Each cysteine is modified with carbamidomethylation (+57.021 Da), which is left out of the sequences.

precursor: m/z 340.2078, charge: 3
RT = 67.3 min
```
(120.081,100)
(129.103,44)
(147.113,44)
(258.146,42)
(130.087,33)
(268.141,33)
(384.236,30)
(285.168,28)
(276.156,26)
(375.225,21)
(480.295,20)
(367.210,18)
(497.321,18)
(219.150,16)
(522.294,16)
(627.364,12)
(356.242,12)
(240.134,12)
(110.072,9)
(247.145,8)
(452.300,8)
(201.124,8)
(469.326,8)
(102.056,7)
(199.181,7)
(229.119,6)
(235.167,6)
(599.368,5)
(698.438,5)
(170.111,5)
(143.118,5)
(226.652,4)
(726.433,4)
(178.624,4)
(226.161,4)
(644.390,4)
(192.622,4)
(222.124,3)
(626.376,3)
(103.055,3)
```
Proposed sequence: QRVLFVEK (prob. 0.99)
PTMs: none | Cleavages seen: 6 of 7 | Protein: Large ribosomal subunit protein bL33m (MRPL33, O75394) | Position in protein: 52-59 | Organism: Homo sapiens | Measured neutral mass: 1017.602 Da | Order not shown by the fragments: Q1-R2
Peak assignments:
102.056,imm(E)
120.081,imm(F)
129.103,y1-H2O
130.087,y1-NH3
147.113,y1
192.622,b3(2+)
201.124,int(VE-CO)
219.150,int(FV-CO)
229.119,int(VE)
247.145,int(FV)
258.146,y2-H2O
268.141,b2-NH3
276.156,y2
285.168,b2
356.242,a3
367.210,b3-NH3
375.225,y3
384.236,b3
469.326,a4
480.295,b4-NH3
497.321,b4
522.294,y4
626.376,b5-H2O
627.364,b5-NH3
644.390,b5
726.433,b6-NH3

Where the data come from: This sample is of Homo sapiens origin. Experimental condition: material: colorectal tissue, microdissected cells (FFPE); clinical group: cancer. The sample was digested using trypsin. The peptide ions were fragmented by HCD.